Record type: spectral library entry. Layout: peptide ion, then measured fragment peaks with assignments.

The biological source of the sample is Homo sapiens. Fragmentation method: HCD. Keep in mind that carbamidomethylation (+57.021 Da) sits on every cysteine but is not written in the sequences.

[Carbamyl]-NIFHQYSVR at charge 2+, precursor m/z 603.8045
120.081 6 immonium F
155.093 6
158.056 80 b1
173.128 7
175.119 35 y1
183.113 7
187.144 6
200.139 36
212.139 11
226.118 18
228.134 12
240.134 6
243.145 13 a2
257.140 10 internal-FH-CO
266.125 16 internal-HQ
268.109 7
271.140 36 b2
285.134 24 internal-FH
330.695 8
337.186 6
361.219 14 y3
377.685 8
379.221 8
395.203 50 y6^2
413.192 10 internal-FHQ
429.188 7 internal-HQY
468.738 17 y7^2
473.730 10
524.283 45 y4
563.329 12
582.802 8
634.329 9 y5-H2O
635.314 13 y5-NH3
652.341 93 y5
757.434 15
772.372 9 y6-NH3
789.400 100 y6
936.468 73 y7
946.451 10
967.566 7
Chance of being right: 0.99

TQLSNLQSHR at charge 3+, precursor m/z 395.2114
110.072 10 immonium H
116.634 5
119.082 74
129.103 7
129.381 5
143.720 6
154.680 7
155.117 6
173.811 7
173.960 7
175.119 56 y1
195.077 16
197.129 8
201.124 12 internal-LS
202.083 18 internal-SN
202.590 7
212.104 13 b2-H2O
213.182 7
230.114 79 b2
241.606 8
253.145 7
310.227 8
312.176 13 y2
315.168 20 internal-LSN
335.209 11
399.210 93 y3
413.207 18 b4-NH3
421.219 37 y7^2
464.254 11
477.762 38 y8^2
492.233 12
510.246 43 y4-NH3
527.269 100 y4
533.779 14
640.356 47 y5
681.295 10
692.360 18
754.401 17 y6
783.091 10
841.432 43 y7
Chance of being right: 0.99

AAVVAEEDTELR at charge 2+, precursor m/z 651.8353
115.087 4 a2
143.082 13 b2
143.119 4 internal-AV-CO
171.114 7 internal-AV
171.150 11 internal-VV-CO
175.120 6 y1
193.099 2
197.130 14
199.145 7 internal-VV
201.088 3 internal-AE
242.151 57 b3
244.168 3
268.167 2
270.183 3 internal-AVV
285.193 2
288.205 8 y2
313.188 9
313.225 7 a4
341.220 10 b4
367.235 2
384.262 2 a5
412.257 4 b5
417.248 3 y3
442.230 2
518.297 12 y4
531.261 2 y9^2
633.323 12 y5
660.359 3
678.342 2
744.355 2 y6-H2O
762.367 23 y6
873.400 4 y7-H2O
874.389 2 y7-NH3
891.410 45 y7
912.460 2
944.437 4 y8-H2O
962.448 100 y8
1043.492 2
1061.516 47 y9
1160.588 4 y10
Chance of being right: 0.99